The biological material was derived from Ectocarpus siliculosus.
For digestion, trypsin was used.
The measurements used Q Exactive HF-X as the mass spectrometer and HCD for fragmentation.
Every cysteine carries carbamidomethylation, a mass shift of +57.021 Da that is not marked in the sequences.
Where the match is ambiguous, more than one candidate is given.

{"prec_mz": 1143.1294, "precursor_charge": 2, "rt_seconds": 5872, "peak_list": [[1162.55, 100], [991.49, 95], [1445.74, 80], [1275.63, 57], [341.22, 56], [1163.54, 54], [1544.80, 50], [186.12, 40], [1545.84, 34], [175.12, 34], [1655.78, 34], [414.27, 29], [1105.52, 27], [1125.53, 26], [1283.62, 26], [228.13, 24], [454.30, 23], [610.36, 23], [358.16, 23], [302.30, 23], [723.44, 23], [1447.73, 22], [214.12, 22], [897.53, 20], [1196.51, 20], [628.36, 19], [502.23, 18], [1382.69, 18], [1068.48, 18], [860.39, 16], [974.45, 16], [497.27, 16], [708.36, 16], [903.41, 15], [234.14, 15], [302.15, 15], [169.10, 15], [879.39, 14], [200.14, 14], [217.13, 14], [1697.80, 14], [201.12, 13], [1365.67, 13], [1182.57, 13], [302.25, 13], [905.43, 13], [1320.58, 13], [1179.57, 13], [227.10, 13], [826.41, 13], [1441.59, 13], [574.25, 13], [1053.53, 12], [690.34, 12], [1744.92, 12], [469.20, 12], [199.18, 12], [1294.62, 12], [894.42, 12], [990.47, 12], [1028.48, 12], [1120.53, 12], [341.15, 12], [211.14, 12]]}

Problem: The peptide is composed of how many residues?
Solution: The peptide is 23 residues long.

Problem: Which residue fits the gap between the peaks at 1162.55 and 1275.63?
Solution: The gap equals 113.08 and corresponds to leucine or isoleucine (L/I), which has a residue mass of 113.08.

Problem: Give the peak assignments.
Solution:
y7	708.36
y9	894.42
y10	991.49
y11	1105.52
y12	1162.55
y13	1275.63
y15	1445.74
y16	1544.80
y18	1744.92
b3	341.22
b4	454.30
b6	628.36
b9	897.53
y2-H2O	200.14
y2-NH3	201.12
y10-NH3	974.45
b6-H2O	610.36
b7-H2O	723.44
a2	199.18
internal AAA	214.12
internal IN	228.13
internal PGQ(deam)AN	469.20

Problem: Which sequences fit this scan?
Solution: IINISSIVGLIGNPGQ(deam)ANYAAAK (very likely)

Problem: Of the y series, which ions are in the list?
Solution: y7, y9, y10, y11, y12, y13, y15, y16 and y18.

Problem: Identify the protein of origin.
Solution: 3-oxoacyl-[acyl-carrier-protein] reductase (Esi_0002_0211, D7FQ82), residues 182 to 204.

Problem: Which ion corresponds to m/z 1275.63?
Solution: The ion at m/z 1275.63 is y13, corresponding to the last 13 residues (IGNPGQANYAAAK), charge 1+.

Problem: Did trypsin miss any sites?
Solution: No.